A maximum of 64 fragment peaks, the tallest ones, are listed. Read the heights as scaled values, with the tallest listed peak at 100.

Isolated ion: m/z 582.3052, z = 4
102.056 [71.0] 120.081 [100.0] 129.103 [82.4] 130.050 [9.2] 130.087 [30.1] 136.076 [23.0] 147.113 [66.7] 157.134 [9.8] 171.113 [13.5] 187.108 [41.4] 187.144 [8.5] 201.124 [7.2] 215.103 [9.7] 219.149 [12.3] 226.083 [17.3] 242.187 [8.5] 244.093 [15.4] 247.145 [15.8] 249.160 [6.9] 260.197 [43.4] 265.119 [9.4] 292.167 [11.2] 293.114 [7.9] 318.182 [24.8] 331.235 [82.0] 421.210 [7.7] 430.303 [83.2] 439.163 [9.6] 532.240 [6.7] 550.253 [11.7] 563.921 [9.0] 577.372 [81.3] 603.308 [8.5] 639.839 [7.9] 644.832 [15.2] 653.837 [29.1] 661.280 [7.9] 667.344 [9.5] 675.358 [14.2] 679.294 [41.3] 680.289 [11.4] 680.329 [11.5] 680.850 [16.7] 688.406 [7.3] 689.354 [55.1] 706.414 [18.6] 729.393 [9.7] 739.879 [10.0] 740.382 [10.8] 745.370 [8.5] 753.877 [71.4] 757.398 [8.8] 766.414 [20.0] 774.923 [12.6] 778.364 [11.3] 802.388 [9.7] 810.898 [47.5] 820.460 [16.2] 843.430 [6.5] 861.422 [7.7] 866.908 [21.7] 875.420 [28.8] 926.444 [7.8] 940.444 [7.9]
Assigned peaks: 147.113 y1, 260.197 y2, 331.235 y3, 430.303 y4, 577.372 y5, 706.414 y6, 820.460 y7, 774.923 y14(2+), 292.167 b2, 421.210 b3, 550.253 b4, 679.294 b5, 778.364 b6, 603.308 b10(2+), 653.837 b11(2+), 689.354 b12(2+), 753.877 b13(2+), 810.898 b14(2+), 875.420 b15(2+), 129.103 y1-18, 130.087 y1-17, 242.187 y2-18, 688.406 y6-18, 766.414 y14-17(2+), 532.240 b4-18, 661.280 b5-18, 644.832 b11-18(2+), 745.370 b13-17(2+), 802.388 b14-17(2+), 866.908 b15-17(2+), 940.444 b16-17(2+), 171.113 internal-VA, 187.108 internal-VS, 201.124 internal-SL, 219.149 internal-FV-28, 226.083 internal-EN-18, 244.093 internal-EN, 247.145 internal-FV, 265.119 internal-YE-28, 293.114 internal-YE, 318.182 internal-FVA, 102.056 immonium E, 120.081 immonium F, 136.076 immonium Y
Rank 1: KYEEEVSLRATAENEFVALK (prob. 0.99)
Calculated mass: 2325.1852 Da; Error: +2.8 ppm; Intensity explained: 87%

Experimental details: Sample from Homo sapiens. Sample details: material: colorectal tissue, microdissected cells (FFPE); clinical group: cancer. Digestion protease: trypsin. Fragmentation technique: HCD.